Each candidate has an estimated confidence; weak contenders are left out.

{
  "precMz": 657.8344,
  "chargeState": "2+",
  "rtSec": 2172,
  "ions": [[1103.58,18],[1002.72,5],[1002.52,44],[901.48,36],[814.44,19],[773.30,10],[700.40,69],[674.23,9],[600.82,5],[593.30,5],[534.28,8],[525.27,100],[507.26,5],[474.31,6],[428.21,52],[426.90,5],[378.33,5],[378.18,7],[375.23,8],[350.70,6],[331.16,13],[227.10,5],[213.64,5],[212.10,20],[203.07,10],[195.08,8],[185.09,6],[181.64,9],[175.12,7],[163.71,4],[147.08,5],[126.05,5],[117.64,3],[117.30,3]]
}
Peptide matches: {"NPTTSNPEVSIR": "99%"}
Formula: C54H91N17O21 | Calculated mass: 1313.6575 Da | Explained intensity: 48% | Cleavages seen: 9 of 11 | Protein: ATP synthase subunit beta, chloroplastic (atpB, P19366) | Specificity: one end was not made by the enzyme | Order not fixed by the main ion series: P7-E8, S10-I11
Assignments:
y1	175.12
b2-NH3	195.08
b2	212.10
internal PE	227.10
y6^2	350.70
y3	375.23
y4	474.31
y11^2	600.82
y6	700.40
y7	814.44
y8	901.48
y9	1002.52
y10	1103.58

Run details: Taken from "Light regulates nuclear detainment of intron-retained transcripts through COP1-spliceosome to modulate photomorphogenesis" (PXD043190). The sample was sourced from Arabidopsis thaliana. Recorded for this sample: genotype: DCS2 overexpression (YFP tag); treatment: immunoprecipitation bait DCS2 (YFP tag). The sample was digested using trypsin. Spectra from Orbitrap Fusion, fragmentation method HCD.